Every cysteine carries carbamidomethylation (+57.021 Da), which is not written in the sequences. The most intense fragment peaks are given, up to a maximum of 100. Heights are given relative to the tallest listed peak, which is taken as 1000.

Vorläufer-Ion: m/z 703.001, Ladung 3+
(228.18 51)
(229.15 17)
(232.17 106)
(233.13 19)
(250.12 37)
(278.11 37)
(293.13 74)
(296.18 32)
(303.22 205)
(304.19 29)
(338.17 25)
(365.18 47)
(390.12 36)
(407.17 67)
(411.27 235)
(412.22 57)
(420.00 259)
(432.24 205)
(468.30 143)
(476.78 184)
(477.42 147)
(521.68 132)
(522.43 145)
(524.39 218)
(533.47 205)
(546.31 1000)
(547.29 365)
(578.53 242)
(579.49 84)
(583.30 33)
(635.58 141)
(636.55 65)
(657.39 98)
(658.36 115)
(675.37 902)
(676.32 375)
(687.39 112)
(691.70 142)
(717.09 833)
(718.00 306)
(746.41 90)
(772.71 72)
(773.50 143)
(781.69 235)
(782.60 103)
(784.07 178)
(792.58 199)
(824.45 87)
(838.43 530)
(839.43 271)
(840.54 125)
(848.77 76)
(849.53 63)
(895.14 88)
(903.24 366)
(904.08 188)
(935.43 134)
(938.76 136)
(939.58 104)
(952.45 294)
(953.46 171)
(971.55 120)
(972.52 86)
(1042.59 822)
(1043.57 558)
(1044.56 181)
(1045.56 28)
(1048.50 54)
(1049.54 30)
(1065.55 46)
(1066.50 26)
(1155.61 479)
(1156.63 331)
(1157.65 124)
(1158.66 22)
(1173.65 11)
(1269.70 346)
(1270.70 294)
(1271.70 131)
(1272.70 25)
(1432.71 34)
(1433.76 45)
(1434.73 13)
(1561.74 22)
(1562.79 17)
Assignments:
232.17,y2
303.22,y3
432.24,y4
546.31,y5
675.37,y6
338.17,y6 2+
838.43,y7
420.00,y7 2+
952.45,y8
476.78,y8 2+
1065.55,y9
533.47,y9 2+
792.58,y13 2+
296.18,b3
411.27,b4
687.39,b6
824.45,b7
971.55,b8
1042.59,b9
521.68,b9 2+
1155.61,b10
578.53,b10 2+
1269.70,b11
635.58,b11 2+
1432.71,b12
717.09,b12 2+
1561.74,b13
781.69,b13 2+
903.24,b15 2+
938.76,b16 2+
657.39,y6-H2O
658.36,y6-NH3
935.43,y8-NH3
1048.50,y9-NH3
278.11,b3-H2O
524.39,b5 or y9-H2O 2+
412.22,b4 iso1
547.29,y5 iso1
676.32,y6 iso1
839.43,y7 iso1
972.52,b8 iso1
1043.57,b9 iso1
1049.54,y9-NH3 iso1
1066.50,y9 iso1
1156.63,b10 iso1
1270.70,b11 iso1
1562.79,b13 iso1
Hits: {"(pyro)-QALDLYHFALNYENEAGR": "99%"}
Theoretical neutral mass: 2105.9807 Da; Share of listed intensity explained: 77%; Bond coverage: 14 of 17; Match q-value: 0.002; From protein: Transcription regulatory protein SNF2 (SNF2, P22082); Location: 1553-1570; Order taken from the database: Q1-L3, G17-R18

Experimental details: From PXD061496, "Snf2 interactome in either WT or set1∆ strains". The sample analysed here came from Saccharomyces cerevisiae. The study asks whether the histone H3K4 methyltransferase complex SET1C/COMPASS interacts with and methylates the SWI/SNF remodeler subunit Snf2 in vivo. GFP-tagged Snf2 was affinity-purified with GFP nanobodies from wild-type and set1 deletion yeast strains (three biological replicates each, plus untagged controls), and co-purifying proteins and modifications were identified by LC-MS/MS. Recorded for this sample: material: Snf2-GFP affinity purification; extract: GFP nanobody pull-down, in-gel trypsin digest. Peptides were produced with trypsin as the protease. Instrument used: Orbitrap Fusion. Low-resolution MS/MS; allow 0.5 m/z on fragment masses.